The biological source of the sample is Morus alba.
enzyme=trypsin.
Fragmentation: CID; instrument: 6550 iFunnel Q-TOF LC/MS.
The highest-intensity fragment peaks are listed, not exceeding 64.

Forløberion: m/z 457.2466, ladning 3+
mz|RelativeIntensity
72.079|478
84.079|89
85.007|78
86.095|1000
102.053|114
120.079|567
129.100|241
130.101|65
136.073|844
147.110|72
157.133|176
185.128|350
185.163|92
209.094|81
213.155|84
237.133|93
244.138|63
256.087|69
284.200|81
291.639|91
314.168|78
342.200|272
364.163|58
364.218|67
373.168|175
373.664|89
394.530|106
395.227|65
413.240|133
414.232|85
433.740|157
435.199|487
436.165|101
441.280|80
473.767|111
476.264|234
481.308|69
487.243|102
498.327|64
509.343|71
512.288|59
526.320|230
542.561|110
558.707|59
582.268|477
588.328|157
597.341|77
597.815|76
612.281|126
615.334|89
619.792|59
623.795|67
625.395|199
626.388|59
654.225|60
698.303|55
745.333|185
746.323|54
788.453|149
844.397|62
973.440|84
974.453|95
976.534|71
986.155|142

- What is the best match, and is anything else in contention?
  ALVLEVYFACNK, 99%

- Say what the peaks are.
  {"Imm-V": 72.08, "Imm-L/I": 86.10, "Imm-F": 120.08, "Imm-Y": 136.07, "a2+": 157.13, "b2+": 185.13, "b3+": 284.20, "y5++": 291.64, "internal VLE": 342.20, "y3+": 364.16, "y6++": 373.17, "y4+": 435.20, "internal FACN": 436.17, "a5+": 498.33, "b5+": 526.32, "y5+": 582.27, "b6+": 625.40, "y6+": 745.33, "b7+": 788.45, "y7+": 844.40, "y8+": 973.44}

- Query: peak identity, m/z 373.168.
  For m/z 373.168, the assignment is y6++: the last 6 residues (YFACNK), charge 2+.

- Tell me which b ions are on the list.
  b2, b3, b5, b6 and b7.